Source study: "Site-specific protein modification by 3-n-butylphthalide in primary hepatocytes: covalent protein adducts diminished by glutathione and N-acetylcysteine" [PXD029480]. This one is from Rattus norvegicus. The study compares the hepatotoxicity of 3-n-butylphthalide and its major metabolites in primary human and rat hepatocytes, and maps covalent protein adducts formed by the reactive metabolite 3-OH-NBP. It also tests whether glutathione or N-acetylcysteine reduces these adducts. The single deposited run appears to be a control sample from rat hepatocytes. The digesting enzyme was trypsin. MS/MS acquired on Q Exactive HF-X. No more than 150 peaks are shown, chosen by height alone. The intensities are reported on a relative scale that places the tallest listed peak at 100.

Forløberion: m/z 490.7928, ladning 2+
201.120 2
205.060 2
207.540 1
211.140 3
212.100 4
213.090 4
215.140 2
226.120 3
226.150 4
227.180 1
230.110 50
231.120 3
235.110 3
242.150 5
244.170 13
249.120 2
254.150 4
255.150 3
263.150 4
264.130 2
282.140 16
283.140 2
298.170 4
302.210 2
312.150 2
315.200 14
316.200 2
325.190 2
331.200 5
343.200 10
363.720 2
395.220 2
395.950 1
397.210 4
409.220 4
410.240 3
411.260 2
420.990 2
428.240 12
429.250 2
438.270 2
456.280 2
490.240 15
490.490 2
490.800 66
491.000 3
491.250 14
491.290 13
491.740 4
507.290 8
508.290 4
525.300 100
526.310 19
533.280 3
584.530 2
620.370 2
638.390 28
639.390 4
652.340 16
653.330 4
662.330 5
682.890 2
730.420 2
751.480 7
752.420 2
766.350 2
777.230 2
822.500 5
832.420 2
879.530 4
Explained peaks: y2 +PK (244.17), y3 +S (331.20), y5 +PP (525.30), y5^2 (263.15), y6 +L (638.39), y7 +I (751.48), y8 +A (822.50), y9 +G (879.53), b3 +TGA (230.11), b4 +I (343.20), b5 +L (456.28), y4-18 (410.24), y5-18 (507.29), y5-18^2 (254.15), y6-18 (620.37), b3-18 (212.10), b4-18 (325.19), b5-18 (438.27), a4 (315.20), int. GAI (242.15), a4 isotope (316.20), y5-18 isotope (508.29), y6 isotope (639.39)
Best match: TGAILPPSPK - secure, 99%
Calculated monoisotopic mass: 979.5702 Da
Backbone bonds with an ion: 7 of 9
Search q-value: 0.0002
Source protein: Dihydrolipoamide acetyltransferase component of pyruvate dehydrogenase complex (Dbt, F7EMY8)
Protein positions: 213-222
Protein's organism: Rattus norvegicus
Precursor neutral mass: 979.571 Da
Order taken from the database: P9-K10